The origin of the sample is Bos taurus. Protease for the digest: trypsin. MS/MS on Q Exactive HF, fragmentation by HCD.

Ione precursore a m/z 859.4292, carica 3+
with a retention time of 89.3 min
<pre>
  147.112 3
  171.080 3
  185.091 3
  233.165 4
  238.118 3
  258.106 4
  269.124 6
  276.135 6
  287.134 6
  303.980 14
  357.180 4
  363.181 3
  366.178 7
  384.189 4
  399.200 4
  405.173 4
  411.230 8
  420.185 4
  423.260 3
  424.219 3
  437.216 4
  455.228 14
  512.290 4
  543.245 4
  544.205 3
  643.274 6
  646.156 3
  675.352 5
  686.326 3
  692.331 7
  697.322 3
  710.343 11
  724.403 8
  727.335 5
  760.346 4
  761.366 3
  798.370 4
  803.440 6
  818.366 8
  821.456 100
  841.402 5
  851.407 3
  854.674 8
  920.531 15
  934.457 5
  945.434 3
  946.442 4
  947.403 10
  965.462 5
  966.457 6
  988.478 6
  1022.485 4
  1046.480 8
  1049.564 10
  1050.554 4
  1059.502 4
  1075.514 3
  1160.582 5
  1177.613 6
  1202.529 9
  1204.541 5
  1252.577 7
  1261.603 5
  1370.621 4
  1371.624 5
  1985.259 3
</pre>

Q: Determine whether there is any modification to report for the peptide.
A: No modification to report.

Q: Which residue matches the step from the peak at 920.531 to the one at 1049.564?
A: The match is glutamate (E): gap 129.033, residue mass 129.043.

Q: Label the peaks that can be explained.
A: y1 147.112, y3 423.260, y6 724.403, y7 821.456, y7^2 411.230, y8 920.531, y9 1049.564, y10 1177.613, b3 287.134, b4 384.189, b5 455.228, b8 710.343, b11 965.462, b14 1252.577, y10-NH3 1160.582, b3-H2O 269.124, b4-H2O 366.178, b5-H2O 437.216, b8-H2O 692.331, internal PS 185.091, internal QE 258.106, internal FQ 276.135, internal PPGF 399.200, internal FQE 405.173, internal FLY 424.219, internal PPGFLY 675.352, b11+i 966.457

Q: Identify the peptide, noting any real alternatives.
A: {"ASQPAPSAPSASEAFQEVPPGFLYK": "99%"}

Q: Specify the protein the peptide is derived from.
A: Amphiphysin (AMPH, A0A3Q1MHL4), residues 649 to 673.

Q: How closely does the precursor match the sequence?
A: Calculated m/z 859.4271 implies an error of +2.4 ppm.

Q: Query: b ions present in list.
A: b3, b4, b5, b8, b11 and b14.

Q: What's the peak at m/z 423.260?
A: m/z 423.260 is labelled y3, which refers to the last 3 residues (LYK), charge 1+.